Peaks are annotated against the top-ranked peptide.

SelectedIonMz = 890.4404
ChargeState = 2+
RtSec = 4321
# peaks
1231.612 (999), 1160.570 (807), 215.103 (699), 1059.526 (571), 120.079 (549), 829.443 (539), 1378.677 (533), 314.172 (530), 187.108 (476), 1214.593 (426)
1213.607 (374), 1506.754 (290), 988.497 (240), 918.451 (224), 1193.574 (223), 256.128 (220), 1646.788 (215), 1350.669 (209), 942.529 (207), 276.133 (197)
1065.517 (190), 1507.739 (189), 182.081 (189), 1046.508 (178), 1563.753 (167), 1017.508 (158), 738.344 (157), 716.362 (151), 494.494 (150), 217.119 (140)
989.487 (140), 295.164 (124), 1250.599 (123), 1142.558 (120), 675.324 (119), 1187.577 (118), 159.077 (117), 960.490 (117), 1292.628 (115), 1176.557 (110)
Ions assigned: 217.119 is y2, 215.103 is b2, 314.172 is b3, 738.344 is b6, 988.497 is b8, 1059.526 is b9, 1160.570 is b10, 1231.612 is b11, 1378.677 is b12, 1506.754 is b13, 1563.753 is b14, 256.128 is y3-H2O, 1187.577 is y11-H2O, 1142.558 is b10-H2O, 1213.607 is b11-H2O, 1214.593 is b11-NH3, 1646.788 is b15-H2O, 187.108 is a2, 960.490 is a8, 159.077 is internal GT, 276.133 is internal FQ, 120.079 is imm(F)
Top candidate: DVVFNYLHATAFQGTP
ID confidence: high, 99%
Calculated mass: 1778.8628 Da; Matched intensity: 71%; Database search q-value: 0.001; From protein: Cytochrome b-c1 complex subunit 1, mitochondrial (UQCRC1, P31930); Location: 181-196; Taxon: Homo sapiens; Residues whose order the peaks leave open: D1-V2, F4-Y6, L7-H8, T15-P16

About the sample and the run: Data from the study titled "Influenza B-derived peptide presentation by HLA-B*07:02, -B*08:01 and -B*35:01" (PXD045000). Taxon: Homo sapiens. Recorded for this sample: strain: C1R.B*35:01; material: B-lymphoblastoid cells; genotype: transfected with HLA-B*35:01; treatment: uninfected; extract: HLA class I peptides immunopurified with W6/32 antibody; fraction: pool 4. Undigested sample; no protease applied. MS instrument: Q Exactive.